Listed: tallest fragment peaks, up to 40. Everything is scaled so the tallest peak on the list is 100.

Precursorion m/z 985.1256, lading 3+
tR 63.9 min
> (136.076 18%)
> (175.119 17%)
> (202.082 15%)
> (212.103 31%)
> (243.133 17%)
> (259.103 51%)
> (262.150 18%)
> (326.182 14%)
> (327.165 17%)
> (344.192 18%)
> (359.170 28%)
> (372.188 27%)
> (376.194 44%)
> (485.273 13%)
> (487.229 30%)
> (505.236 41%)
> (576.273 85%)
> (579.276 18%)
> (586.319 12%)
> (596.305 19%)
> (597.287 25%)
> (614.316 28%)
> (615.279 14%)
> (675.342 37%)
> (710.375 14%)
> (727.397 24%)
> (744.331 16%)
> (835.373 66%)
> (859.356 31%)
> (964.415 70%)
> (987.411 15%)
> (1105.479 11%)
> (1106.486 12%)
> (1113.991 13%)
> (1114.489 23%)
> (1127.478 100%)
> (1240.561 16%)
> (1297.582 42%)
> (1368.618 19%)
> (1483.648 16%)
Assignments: [(175.12, "y1 +R"), (262.15, "y2 +S"), (376.19, "y3 +N"), (505.24, "y4 +E"), (576.27, "y5 +A"), (675.34, "y6 +V"), (835.37, "y7 +C(+57.02)"), (964.42, "y8 +E"), (1127.48, "y9 +Y"), (1240.56, "y10 +L"), (1297.58, "y11 +G"), (1368.62, "y12 +A"), (1483.65, "y13 +D"), (1113.99, "y19++"), (202.08, "b2 +SN"), (259.10, "b3 +G"), (372.19, "b4 +I"), (485.27, "b5 +L"), (614.32, "b6 +E"), (727.40, "b7 +I"), (359.17, "y3-NH3"), (487.23, "y4-H2O"), (1105.48, "y19-NH3++"), (596.31, "b6-H2O"), (597.29, "b6-NH3"), (710.38, "b7-NH3"), (344.19, "a4"), (586.32, "a6"), (212.10, "int. PN"), (243.13, "int. LE"), (744.33, "int. PNFQQE"), (136.08, "imm(Y)"), (1114.49, "y19++ iso1")]
Candidate sequences:
  SNGILEIPNFQQEDAGLYEC(+57.02)VAENSR 0.99
Modifications: carbamidomethylation on C20 | Precursor error: -0.3 ppm | Explained intensity: 89% | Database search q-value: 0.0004 | Organism: Homo sapiens | Neutral mass: 2952.355 Da

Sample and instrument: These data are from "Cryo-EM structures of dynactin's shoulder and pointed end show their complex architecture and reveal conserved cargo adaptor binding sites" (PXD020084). The biological material was derived from Homo sapiens. Recorded for this sample: run type: fraction series; material: purified dynactin complex from brain; treatment: BS3 crosslinking; dose: 1.5 mM BS3; time: 2 hours crosslinking at 4 °C; extract: peptide size exclusion crosslink enrichment; fraction: SEC fraction 10. The enzyme used for digestion was trypsin. The measurements were made on Orbitrap Fusion Lumos.